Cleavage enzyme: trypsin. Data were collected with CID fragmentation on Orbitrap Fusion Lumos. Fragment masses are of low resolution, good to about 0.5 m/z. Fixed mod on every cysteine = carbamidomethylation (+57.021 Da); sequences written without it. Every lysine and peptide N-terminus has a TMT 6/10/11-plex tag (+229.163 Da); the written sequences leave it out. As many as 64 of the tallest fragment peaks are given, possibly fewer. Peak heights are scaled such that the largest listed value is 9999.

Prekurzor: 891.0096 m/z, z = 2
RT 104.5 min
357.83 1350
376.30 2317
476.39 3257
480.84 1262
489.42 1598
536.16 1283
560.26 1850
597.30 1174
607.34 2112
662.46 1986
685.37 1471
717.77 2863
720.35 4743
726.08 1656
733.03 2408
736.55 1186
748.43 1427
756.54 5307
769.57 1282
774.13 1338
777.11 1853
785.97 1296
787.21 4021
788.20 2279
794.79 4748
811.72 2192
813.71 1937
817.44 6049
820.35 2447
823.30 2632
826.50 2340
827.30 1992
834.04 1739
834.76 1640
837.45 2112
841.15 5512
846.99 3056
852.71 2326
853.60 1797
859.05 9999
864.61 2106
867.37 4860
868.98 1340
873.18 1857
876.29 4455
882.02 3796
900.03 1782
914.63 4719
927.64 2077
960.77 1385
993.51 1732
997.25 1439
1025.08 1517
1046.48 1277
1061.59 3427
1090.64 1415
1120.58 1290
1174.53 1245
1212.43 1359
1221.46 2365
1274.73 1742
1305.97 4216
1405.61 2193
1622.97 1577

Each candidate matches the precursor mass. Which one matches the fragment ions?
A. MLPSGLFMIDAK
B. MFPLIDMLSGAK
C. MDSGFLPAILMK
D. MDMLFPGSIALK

MDMLFPGSIALK, candidate D. Ion types: b and y; matched: 2 for A, 2 for B, 6 for C and 14 for D.

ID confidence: confident, 99%
Fragment matches: 376.30 [y1], 476.39 [b2], 489.42 [y2], 560.26 [y3], 607.34 [b3], 720.35 [b4], 817.44 [y6], 867.37 [b5], 882.02 [precursor-H2O^2+], 914.63 [y7], 1061.59 [y8], 1090.64 [b8-H2O], 1174.53 [y9], 1221.46 [b9], 1274.73 [b10-H2O], 1305.97 [y10], 1405.61 [b11]